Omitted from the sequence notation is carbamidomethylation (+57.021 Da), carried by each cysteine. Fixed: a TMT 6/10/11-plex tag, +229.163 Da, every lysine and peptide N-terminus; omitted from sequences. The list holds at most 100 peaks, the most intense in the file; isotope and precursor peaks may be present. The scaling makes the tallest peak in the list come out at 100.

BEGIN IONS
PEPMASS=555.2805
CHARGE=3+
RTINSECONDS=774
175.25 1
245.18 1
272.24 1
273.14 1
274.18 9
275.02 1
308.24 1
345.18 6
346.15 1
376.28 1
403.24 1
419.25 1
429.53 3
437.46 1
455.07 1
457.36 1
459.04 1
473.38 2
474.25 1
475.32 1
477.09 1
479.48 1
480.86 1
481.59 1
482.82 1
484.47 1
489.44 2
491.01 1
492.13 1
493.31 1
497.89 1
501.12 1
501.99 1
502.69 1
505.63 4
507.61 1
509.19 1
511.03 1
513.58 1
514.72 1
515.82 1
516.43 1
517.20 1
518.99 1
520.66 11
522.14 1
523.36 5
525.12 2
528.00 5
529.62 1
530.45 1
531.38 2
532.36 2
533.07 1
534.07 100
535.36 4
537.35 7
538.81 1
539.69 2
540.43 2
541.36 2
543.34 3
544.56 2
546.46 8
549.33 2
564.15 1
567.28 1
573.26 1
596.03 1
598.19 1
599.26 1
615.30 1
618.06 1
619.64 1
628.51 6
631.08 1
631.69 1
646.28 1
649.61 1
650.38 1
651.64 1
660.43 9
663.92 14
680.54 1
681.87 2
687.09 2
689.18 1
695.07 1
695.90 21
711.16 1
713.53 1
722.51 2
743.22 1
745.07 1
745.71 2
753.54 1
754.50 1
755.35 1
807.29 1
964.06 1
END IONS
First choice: DNRIEQM[+15.9949]EEVR
Estimated probability: 99%
Other contenders: none
Modified residues: oxidation on M7; Theoretical neutral mass: 1662.8198 Da; Precursor error: -0.1 ppm; Explained intensity: 19%; Bond coverage: 5 of 10; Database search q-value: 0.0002; Taxon: Homo sapiens; Stretches of unproven order: N2-R3, I4-E5, Q6-M7, V10-R11
Peak labels:
y2: 274.18
b1: 345.18
b5++: 429.53
y8++: 525.12
y4: 532.36
precursor-H2O+++: 549.33
y10++: 660.43
b9++: 695.90

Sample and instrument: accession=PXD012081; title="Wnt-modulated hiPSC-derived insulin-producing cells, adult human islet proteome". This sample is of Homo sapiens origin. Digestion enzyme: trypsin. Acquisition: CID on Orbitrap Fusion. Fragment masses are of low resolution, good to about 0.5 m/z.